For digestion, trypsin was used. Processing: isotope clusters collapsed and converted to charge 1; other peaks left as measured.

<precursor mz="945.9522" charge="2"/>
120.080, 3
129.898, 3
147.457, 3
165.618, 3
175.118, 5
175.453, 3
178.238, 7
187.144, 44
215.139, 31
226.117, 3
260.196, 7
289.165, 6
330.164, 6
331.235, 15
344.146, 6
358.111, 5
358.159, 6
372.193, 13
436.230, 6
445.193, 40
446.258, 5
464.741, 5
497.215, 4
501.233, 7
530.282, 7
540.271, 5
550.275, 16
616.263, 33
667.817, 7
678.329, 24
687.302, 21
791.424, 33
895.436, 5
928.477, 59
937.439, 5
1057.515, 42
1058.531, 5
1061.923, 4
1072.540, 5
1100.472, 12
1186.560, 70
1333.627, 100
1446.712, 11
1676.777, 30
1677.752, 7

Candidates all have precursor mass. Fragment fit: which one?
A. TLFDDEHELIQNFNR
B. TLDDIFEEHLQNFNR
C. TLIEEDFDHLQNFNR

B: TLDDIFEEHLQNFNR.

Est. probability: 0.99
Fragment matches:
- 120.080: imm F
- 175.118: y1
- 187.144: a2
- 215.139: b2
- 289.165: y2
- 330.164: b3
- 344.146: int LDD
- 436.230: y3
- 445.193: b4
- 464.741: y7^2+
- 540.271: b5-H2O
- 550.275: y4
- 678.329: y5
- 791.424: y6
- 895.436: y14^2+
- 928.477: y7
- 937.439: parent-NH3^2+
- 1057.515: y8
- 1100.472: b9
- 1186.560: y9
- 1333.627: y10
- 1446.712: y11
- 1676.777: y13